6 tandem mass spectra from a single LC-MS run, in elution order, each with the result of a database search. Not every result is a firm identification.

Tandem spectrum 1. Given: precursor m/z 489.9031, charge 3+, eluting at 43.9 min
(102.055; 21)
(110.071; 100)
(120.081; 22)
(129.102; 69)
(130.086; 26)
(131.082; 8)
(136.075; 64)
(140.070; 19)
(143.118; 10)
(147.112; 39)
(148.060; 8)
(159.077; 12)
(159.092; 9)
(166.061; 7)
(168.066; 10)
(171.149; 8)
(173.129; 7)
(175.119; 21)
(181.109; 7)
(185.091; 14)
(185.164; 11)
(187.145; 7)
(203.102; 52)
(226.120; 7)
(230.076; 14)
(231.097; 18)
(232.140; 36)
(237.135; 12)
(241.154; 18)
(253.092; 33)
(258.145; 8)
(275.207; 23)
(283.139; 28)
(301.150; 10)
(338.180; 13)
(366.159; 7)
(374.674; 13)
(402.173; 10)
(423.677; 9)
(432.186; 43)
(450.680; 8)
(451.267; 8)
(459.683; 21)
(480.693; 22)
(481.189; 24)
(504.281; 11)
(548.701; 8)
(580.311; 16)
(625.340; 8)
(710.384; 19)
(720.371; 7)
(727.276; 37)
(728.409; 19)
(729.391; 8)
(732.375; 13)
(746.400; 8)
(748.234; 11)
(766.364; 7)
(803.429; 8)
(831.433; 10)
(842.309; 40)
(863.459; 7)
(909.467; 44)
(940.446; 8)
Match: TEGDGVYT[Formyl]LNDKK
Assignment confidence: very likely, 85%
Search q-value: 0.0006
Interpreted peaks: Imm-E at 102.06; y(1)-H2O at 129.10; y(1)-NH3 at 130.09; Imm-Y at 136.08; y(1) at 147.11; a(2) at 203.10; internal GDG at 230.08; b(2) at 231.10; y(2) at 275.21; y(4) at 504.28; y(6) at 746.40; y(7) at 909.47

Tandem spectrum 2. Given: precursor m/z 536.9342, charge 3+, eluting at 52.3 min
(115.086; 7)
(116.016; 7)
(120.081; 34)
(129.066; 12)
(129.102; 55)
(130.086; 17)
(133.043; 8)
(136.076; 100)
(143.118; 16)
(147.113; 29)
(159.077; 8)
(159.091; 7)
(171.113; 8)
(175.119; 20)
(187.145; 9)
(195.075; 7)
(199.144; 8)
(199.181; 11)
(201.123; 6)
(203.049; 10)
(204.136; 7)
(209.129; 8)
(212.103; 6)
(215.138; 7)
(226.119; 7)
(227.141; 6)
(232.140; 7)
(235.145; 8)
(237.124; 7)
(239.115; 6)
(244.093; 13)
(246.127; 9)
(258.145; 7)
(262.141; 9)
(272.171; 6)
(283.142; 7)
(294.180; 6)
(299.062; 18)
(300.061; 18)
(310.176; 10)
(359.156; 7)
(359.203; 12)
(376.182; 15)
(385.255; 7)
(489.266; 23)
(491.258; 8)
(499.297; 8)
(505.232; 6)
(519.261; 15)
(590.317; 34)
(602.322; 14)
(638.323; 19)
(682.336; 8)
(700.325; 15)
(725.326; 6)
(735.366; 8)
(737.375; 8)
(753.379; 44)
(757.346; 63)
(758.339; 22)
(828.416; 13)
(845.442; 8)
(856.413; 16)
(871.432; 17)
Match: LRT[Formyl]EGDGVYTLNDK
Assignment confidence: toss-up, 50%
Competing matches: [Formyl]-LRTEGDGVYTLNDK [long shot, 30%]
The site of the modification is ambiguous.
Interpreted peaks (best match): y(1)-H2O at 129.10; y(1)-NH3 at 130.09; Imm-Y at 136.08; y(1) at 147.11; internal TL-CO at 187.15; internal TL at 215.14; y(2) at 262.14; y(3)-NH3 at 359.16; y(3) at 376.18; y(4) at 489.27; y(5) at 590.32; b(6) at 700.33; y(6)-H2O at 735.37; y(6) at 753.38; b(7) at 757.35; a(8) at 828.42; b(8) at 856.41

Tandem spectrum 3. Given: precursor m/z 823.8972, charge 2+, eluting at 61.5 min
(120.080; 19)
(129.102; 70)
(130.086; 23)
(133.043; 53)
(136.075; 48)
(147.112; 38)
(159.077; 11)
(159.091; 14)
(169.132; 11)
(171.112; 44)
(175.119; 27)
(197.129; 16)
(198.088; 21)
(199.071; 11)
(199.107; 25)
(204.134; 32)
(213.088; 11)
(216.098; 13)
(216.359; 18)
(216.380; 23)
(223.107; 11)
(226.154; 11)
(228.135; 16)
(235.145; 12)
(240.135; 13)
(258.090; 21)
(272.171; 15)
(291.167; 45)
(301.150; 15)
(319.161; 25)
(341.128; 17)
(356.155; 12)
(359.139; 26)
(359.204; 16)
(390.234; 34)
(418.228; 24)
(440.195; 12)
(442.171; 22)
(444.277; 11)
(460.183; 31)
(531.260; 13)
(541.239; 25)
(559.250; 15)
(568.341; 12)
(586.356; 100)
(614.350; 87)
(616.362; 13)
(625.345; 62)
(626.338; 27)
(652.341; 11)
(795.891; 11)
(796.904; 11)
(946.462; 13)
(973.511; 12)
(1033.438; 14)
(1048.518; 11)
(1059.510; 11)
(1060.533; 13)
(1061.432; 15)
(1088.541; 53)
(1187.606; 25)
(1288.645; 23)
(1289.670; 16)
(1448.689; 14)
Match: TPC[Carbamidomethyl]TVS[Formyl]C[Carbamidomethyl]NIPVVSGK
Assignment confidence: very likely, 85%
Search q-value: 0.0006
Protein match: Fibrinogen beta chain (FGB, P02675)
Interpreted peaks: y(1)-H2O at 129.10; y(1)-NH3 at 130.09; Imm-C(cam) at 133.04; y(1) at 147.11; internal PV-CO at 169.13; a(2) at 171.11; internal PV at 197.13; b(2) at 199.11; y(2) at 204.13; internal NI at 228.14; internal PC[Carbamidomethyl] at 258.09; y(3) at 291.17; b(3)-H2O at 341.13; b(3) at 359.14; y(4) at 390.23; b(4)-H2O at 442.17; b(4) at 460.18; a(5) at 531.26; b(5)-H2O at 541.24; b(5) at 559.25; y(6)-H2O at 568.34; y(6) at 586.36; y(9) at 973.51; a(9) at 1033.44; b(9) at 1061.43; y(10) at 1088.54; y(11) at 1187.61; y(12) at 1288.65; y(13) at 1448.69

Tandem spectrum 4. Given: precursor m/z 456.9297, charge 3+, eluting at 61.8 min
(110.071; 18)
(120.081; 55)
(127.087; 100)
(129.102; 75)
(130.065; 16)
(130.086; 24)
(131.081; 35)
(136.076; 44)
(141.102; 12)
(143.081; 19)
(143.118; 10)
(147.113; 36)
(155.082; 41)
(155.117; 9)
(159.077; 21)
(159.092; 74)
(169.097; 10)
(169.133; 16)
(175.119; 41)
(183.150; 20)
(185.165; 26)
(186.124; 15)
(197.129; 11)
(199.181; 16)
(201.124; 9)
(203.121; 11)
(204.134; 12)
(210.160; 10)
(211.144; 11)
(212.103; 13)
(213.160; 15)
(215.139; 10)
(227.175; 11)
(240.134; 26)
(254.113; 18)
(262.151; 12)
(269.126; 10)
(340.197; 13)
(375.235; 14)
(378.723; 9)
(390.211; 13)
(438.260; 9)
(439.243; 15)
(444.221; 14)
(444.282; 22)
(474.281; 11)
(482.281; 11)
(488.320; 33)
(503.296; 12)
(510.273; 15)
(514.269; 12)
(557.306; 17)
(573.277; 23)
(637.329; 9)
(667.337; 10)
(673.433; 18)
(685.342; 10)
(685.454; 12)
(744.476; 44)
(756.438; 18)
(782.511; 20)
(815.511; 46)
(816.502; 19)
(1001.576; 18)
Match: GPGGVWAAK[Carbamidomethyl]LISR
Assignment confidence: very likely, 90%
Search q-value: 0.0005
Protein match: Serum amyloid A-4 protein (SAA4, P35542)
Interpreted peaks: a(2) at 127.09; b(2) at 155.08; Imm-W at 159.09; y(1) at 175.12; b(3) at 212.10; y(2) at 262.15; b(4) at 269.13; y(3) at 375.24; y(4) at 488.32; y(5) at 673.43; y(6) at 744.48; y(7) at 815.51

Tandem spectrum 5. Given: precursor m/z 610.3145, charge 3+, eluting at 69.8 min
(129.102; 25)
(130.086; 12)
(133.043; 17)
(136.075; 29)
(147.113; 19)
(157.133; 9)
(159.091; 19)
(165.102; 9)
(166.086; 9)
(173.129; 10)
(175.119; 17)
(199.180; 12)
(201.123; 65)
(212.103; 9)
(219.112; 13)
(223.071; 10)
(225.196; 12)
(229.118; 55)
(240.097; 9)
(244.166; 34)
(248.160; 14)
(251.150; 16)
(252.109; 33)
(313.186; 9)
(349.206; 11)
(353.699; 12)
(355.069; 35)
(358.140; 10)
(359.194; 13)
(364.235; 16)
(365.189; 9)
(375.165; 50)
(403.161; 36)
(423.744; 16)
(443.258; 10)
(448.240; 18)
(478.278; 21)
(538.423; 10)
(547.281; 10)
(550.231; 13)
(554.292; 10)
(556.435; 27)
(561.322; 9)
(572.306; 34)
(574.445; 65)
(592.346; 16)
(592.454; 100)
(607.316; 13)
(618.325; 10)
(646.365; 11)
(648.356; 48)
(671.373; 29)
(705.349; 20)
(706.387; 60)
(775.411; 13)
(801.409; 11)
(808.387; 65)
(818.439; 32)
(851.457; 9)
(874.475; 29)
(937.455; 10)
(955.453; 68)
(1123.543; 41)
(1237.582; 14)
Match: VELLHNPAFC[Carbamidomethyl]SLAT[Formyl]TK
Assignment confidence: likely, 75%
Interpreted peaks: y(1)-H2O at 129.10; y(1)-NH3 at 130.09; Imm-C(cam) at 133.04; y(1) at 147.11; a(2) at 201.12; b(2) at 229.12; y(2) at 248.16; b(6)²⁺ at 353.70; y(3)-H2O at 359.19; internal LLH at 364.24; y(4) at 448.24; internal LLHN at 478.28; y(5) at 561.32; b(5) at 592.35; y(6) at 648.36; b(6) at 706.39; y(7) at 808.39; b(8) at 874.48; y(8) at 955.45; y(10) at 1123.54; y(11) at 1237.58

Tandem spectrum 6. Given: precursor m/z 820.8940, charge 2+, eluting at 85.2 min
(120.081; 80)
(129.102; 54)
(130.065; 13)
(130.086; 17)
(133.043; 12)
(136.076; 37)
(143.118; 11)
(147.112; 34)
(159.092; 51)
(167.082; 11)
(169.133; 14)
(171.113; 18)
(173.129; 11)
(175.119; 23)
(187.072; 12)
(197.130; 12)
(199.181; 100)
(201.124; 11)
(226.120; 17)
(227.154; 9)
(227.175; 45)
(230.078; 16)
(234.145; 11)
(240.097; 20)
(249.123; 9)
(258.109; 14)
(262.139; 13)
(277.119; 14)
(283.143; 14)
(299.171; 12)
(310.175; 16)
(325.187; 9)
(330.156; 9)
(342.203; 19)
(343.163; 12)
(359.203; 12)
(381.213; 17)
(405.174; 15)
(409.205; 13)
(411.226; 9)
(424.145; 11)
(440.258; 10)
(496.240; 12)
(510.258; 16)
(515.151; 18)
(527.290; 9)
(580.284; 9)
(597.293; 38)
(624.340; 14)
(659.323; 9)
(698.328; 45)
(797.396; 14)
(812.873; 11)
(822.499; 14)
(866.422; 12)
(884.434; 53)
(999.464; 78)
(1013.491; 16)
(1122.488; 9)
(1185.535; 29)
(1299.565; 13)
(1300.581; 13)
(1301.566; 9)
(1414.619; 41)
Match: LLDNWDSVTSTFS[Formyl]K
Assignment confidence: toss-up, 55%
Competing matches: LLDNWDSVTST[Formyl]FSK [long shot, 30%]
The site of the modification is ambiguous.
Protein match: Apolipoprotein A-I (APOA1, P02647)
Interpreted peaks (best match): Imm-F at 120.08; y(1)-H2O at 129.10; y(1)-NH3 at 130.09; y(1) at 147.11; Imm-W at 159.09; internal VT-CO at 173.13; a(2) at 199.18; internal VT at 201.12; b(2) at 227.18; internal DN at 230.08; internal TF at 249.12; y(2) at 262.14; b(3) at 342.20; internal LDN at 343.16; y(3) at 409.21; y(4) at 510.26; y(5) at 597.29; y(6) at 698.33; y(7) at 797.40; y(8)-H2O at 866.42; y(8) at 884.43; y(9) at 999.46; y(10) at 1185.54; y(11) at 1299.57; y(12) at 1414.62

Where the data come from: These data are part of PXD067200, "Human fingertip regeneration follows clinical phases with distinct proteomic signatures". Sample from Homo sapiens. The sample: material: wound fluid; clinical group: fingertip amputation wound; treatment: silicone finger cap. Digestion protease: trypsin. Run on Q Exactive HF.